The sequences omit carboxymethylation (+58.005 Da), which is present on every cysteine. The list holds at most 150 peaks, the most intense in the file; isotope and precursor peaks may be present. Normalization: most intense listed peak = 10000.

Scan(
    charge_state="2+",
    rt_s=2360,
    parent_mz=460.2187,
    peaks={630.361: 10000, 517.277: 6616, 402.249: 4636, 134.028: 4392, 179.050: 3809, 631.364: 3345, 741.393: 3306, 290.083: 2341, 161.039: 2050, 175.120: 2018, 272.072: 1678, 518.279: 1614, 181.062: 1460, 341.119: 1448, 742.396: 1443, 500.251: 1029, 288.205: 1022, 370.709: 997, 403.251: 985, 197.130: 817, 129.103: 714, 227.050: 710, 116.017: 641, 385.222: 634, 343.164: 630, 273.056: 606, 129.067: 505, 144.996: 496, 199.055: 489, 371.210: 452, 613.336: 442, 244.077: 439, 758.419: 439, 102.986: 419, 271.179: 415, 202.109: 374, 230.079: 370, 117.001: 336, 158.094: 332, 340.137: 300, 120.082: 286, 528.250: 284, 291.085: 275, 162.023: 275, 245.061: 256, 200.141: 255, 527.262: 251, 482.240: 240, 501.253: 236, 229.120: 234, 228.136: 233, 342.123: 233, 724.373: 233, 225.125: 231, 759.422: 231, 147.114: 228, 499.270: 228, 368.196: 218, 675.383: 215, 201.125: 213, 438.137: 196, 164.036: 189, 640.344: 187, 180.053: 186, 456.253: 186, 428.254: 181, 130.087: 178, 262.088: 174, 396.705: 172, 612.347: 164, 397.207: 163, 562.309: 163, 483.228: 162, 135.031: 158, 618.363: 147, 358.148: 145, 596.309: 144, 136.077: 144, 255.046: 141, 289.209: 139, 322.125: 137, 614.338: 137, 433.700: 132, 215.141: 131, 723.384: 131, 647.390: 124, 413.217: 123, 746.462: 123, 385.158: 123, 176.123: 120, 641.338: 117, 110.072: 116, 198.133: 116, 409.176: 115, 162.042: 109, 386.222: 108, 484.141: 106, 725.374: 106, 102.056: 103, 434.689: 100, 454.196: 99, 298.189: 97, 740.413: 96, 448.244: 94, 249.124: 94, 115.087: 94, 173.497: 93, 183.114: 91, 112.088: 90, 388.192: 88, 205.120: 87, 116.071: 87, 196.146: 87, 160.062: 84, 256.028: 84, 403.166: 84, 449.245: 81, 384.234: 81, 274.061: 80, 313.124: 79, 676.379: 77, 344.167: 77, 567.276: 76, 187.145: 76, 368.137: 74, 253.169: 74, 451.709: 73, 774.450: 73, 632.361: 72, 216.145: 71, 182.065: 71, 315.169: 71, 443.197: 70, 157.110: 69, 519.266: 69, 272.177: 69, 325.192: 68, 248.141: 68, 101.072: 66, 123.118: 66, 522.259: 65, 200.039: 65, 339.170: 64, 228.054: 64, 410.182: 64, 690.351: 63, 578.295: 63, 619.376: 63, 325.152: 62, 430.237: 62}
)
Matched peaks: y1+ +R at 175.120, y2+ +L at 288.205, y3+ +N at 402.249, y4+ +D at 517.277, y5+ +L at 630.361, y6+ +Q at 758.419, b2+ +CQ at 290.083, b3+ +L at 403.166, y1-H2O+ at 157.110, y1-NH3+ at 158.094, y2-NH3+ at 271.179, y3-NH3+ at 385.222, y4-H2O+ at 499.270, y4-NH3+ at 500.251, y5-H2O+ at 612.347, y5-NH3+ at 613.336, y6-H2O+ at 740.413, y6-NH3+ at 741.393, y6-H2O++ at 370.709, b2-H2O+ at 272.072, b2-NH3+ at 273.056, b3-H2O+ at 385.158, a1+ at 134.028, a2+ at 262.088, precursor-NH3++ at 451.709, int NL-CO at 200.141, int LD-CO at 201.125, int NL at 228.136, int LD at 229.120, int DN at 230.079, int LDN at 343.164, immonium Q at 101.072, immonium R-NH3 at 112.088, a1+ iso1 at 135.031, y1+ iso1 at 176.123, b2-NH3+ iso1 at 274.061, y2+ iso1 at 289.209, b2+ iso1 at 291.085, int LDN iso1 at 344.167, y6-H2O++ iso1 at 371.210, y3-NH3+ iso1 at 386.222, y3+ iso1 at 403.251, y4-NH3+ iso1 at 501.253, y4+ iso1 at 518.279, y5-NH3+ iso1 at 614.338, y5+ iso1 at 631.364, y6-NH3+ iso1 at 742.396, y6+ iso1 at 759.422
Peptide candidates:
  CQLDNLR - almost certain, 99%
PTMs: only the fixed ones
Monoisotopic mass: 918.4229 Da
Bond coverage: 6 of 6
Precursor neutral mass: 918.423 Da

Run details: Organism: Mus musculus. Proteins were proteolysed with trypsin. Measurements were performed with Orbitrap Fusion as the instrument.